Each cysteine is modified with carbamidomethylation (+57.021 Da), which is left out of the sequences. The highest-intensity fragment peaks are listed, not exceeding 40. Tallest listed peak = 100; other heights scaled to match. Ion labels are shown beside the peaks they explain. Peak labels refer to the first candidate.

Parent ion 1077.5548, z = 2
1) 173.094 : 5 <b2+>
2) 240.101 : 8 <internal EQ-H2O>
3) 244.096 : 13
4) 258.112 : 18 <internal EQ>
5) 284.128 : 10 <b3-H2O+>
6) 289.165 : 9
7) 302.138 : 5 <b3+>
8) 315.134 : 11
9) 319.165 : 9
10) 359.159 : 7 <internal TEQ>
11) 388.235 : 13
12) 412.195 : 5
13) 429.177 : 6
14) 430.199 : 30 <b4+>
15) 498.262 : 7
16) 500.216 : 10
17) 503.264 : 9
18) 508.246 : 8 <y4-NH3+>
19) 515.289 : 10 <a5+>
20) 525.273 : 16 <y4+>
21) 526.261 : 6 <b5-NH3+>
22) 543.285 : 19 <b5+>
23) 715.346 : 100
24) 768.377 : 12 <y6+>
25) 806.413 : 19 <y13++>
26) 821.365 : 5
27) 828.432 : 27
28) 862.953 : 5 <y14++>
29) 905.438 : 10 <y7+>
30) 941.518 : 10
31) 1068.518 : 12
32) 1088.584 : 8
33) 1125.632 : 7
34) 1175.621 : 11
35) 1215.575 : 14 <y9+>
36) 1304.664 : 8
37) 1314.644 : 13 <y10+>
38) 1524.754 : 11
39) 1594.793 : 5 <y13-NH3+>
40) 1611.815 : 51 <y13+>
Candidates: {"ATEQLPTVVFYHGWTNYK": "99%"}
Mods: none
Formula: C102H144N24O28
Calculated monoisotopic mass: 2153.0582 Da
Share of listed intensity explained: 48%
Cleavages seen: 9 of 17
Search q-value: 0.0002
Protein: Prolyl oligopeptidase family serine peptidase (RAK27_17360, A0AAW9K6V8)
Residues: 23-40
Species: Carnobacterium maltaromaticum
Measured neutral mass: 2153.095 Da

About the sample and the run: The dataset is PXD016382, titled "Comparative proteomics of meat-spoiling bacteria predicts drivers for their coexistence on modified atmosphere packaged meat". Conditions of this sample: material: bacterial cells; medium: meat simulation medium; time: exponential growth phase. Proteolysis: trypsin. Mass spectrometer: Q Exactive HF-X. Fragmentation method: HCD.